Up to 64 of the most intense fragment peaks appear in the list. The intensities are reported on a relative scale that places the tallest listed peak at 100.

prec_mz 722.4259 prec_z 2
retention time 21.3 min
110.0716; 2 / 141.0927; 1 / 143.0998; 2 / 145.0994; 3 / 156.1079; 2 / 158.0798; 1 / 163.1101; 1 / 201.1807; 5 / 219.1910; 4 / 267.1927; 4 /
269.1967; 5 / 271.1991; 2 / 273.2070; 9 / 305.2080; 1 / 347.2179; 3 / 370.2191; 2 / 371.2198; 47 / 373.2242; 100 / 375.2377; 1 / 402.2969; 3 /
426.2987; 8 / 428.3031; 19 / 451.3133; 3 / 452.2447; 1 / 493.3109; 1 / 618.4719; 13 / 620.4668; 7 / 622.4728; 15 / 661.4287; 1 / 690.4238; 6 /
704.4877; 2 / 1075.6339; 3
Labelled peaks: y(1) = 451.3133, b(1) = 452.2447, precursor-CH4SO++ = 690.4238
ID: [+304.2054]-M[+15.9949]QGAATIK[+304.2054]
Conf.: 90%
Modifications: an iTRAQ 8-plex tag on the N-terminus, oxidation on M1 and an iTRAQ 8-plex tag on K8
Calculated monoisotopic mass: 1442.8377 Da
Explained intensity: 4%
Source protein: Spermatogonial stem-cell renewal factor (C7M84_019389, A0A3R7P724)
Position in protein: 816-823
Protein's organism: Penaeus vannamei
Precursor neutral mass: 1442.837 Da

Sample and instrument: Derived from Penaeus vannamei. Recorded for this sample: material: hepatopancreas; treatment: white spot syndrome virus infection; time: 12 h post infection. Proteolytic enzyme: trypsin. Measurements were performed with Q Exactive HF as the instrument.